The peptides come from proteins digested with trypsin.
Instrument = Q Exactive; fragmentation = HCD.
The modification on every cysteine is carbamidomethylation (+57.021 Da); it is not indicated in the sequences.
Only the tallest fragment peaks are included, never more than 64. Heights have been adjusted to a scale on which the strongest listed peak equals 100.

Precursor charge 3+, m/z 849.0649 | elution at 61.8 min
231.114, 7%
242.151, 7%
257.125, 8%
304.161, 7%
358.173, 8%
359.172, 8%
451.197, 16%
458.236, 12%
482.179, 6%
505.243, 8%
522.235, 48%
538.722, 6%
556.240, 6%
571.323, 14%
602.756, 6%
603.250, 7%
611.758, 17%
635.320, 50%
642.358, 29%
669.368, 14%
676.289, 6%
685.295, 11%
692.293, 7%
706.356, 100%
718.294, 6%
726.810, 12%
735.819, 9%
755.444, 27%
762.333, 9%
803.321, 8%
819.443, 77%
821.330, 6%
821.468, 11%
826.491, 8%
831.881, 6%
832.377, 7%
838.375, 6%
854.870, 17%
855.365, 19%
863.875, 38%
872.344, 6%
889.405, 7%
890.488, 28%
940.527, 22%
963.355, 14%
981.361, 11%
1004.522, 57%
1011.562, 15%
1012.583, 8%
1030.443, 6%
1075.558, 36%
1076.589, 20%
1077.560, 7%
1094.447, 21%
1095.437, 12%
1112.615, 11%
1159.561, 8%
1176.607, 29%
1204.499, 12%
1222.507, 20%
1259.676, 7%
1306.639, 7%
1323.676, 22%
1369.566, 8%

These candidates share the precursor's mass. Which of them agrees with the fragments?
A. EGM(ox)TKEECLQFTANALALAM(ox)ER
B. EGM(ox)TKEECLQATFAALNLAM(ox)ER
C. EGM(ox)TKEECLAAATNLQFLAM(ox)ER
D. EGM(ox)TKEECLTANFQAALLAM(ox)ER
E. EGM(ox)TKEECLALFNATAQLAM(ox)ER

A.

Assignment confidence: 99%
Assigned peaks: 242.151 internal-LQ, 257.125 internal-ANA, 304.161 y2, 358.173 internal-TANA, 451.197 y3, 458.236 y4-CH4SO, 482.179 b8-H2O 2+, 522.235 y4, 538.722 b9-H2O 2+, 571.323 y5-CH4SO, 602.756 b10-H2O 2+, 603.250 b10-NH3 2+, 611.758 b10 2+, 635.320 y5, 642.358 y6-CH4SO, 676.289 b11-H2O 2+, 685.295 b11 2+, 692.293 b6, 706.356 y6, 726.810 b12-H2O 2+, 735.819 b12 2+, 755.444 y7-CH4SO, 762.333 b13-H2O 2+, 803.321 b7-H2O, 819.443 y7, 821.330 b7, 854.870 b15-H2O 2+, 855.365 b15-NH3 2+, 863.875 b15 2+, 940.527 y9-CH4SO, 963.355 b8-H2O, 981.361 b8, 1004.522 y9, 1011.562 y10-CH4SO, 1075.558 y10, 1094.447 b9, 1176.607 y11, 1204.499 b10-H2O, 1222.507 b10, 1259.676 y12-CH4SO, 1306.639 y12-NH3, 1323.676 y12, 1369.566 b11